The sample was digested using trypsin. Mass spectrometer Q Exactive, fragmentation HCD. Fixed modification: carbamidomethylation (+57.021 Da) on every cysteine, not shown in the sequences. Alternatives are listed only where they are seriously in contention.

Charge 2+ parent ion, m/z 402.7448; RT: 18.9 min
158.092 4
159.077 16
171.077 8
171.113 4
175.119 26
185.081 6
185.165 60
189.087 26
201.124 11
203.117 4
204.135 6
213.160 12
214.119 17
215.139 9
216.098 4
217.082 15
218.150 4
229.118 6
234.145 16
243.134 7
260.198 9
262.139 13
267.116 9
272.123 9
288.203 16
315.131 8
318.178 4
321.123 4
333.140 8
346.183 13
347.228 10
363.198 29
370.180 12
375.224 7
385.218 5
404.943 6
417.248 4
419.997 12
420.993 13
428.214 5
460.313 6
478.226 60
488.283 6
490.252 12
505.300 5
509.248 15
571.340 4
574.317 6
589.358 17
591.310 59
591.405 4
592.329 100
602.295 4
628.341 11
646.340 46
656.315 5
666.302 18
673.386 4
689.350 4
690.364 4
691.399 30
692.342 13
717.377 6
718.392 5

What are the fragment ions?
260.198 y2
505.300 y5
592.329 y6
691.399 y7
213.160 b2
201.124 y4-NH3 2+
574.317 y6-H2O
673.386 y7-H2O
185.165 a2
333.140 int. SSGT

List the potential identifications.
IVSSGTLK (confident)
Probably co-isolated: GGVIDTSR (2+), giving y1 175.119, b3 214.119, y3 363.198, y4 478.226, y5 591.310